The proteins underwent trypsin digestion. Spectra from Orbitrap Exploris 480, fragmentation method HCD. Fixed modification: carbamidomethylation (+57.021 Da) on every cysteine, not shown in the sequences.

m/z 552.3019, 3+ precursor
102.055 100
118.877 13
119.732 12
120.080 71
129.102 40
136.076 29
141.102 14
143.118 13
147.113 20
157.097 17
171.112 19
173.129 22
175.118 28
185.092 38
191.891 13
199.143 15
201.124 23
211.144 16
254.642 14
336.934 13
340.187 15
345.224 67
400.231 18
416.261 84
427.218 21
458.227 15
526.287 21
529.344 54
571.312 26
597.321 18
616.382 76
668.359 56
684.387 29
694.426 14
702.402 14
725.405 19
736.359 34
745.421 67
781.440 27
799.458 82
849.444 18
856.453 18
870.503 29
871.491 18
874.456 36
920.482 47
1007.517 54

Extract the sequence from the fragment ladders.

Precursor (3+) at m/z 552.3019: neutral mass 1653.884 Da.

y ladder (C-terminus first), start = water + proton (19.018):
y1 175.118: +156.100 = R
y3 345.224: +170.106 = possibly A + V, or G + L/I
y4 416.261: +71.037 = A
y5 529.344: +113.083 = L/I
y6 616.382: +87.038 = S
y7 745.421: +129.039 = E
y8 874.456: +129.035 = E
Gap from the last y ion to MH+: 780.44 = a gap (residues unknown)

b ions in order from the N-terminus, measured from a proton (1.007):
b2 185.092: +184.085 = possibly P + S
b4 427.218: +242.126 = possibly E + L/I, or K + N
b5 526.287: +99.069 = V
b6 597.321: +71.034 = A
b7 668.359: +71.038 = A
b8 781.440: +113.081 = L/I

Sequence with mass gaps: <gap 184.085><gap 242.126>VAALEESLA<gap 170.106>R. Any L could be I.

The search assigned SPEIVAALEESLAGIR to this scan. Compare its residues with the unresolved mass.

- SP: calculated 184.085, observed 184.085
- EI: calculated 242.127, observed 242.126
- GI: calculated 170.106, observed 170.106
Its calculated mass is 1653.894 Da, and the precursor gives 1653.884.

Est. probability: 0.99
Assigned peaks:
102.055: Imm-E
143.118: internal VA-28
157.097: a2
171.112: internal VA
173.129: internal SL-28
175.118: y1
185.092: b2
201.124: internal SL
340.187: internal PEI
345.224: y3
416.261: y4
427.218: b4
526.287: b5
529.344: y5
597.321: b6
616.382: y6
668.359: b7
745.421: y7
781.440: b8
856.453: y8-18
874.456: y8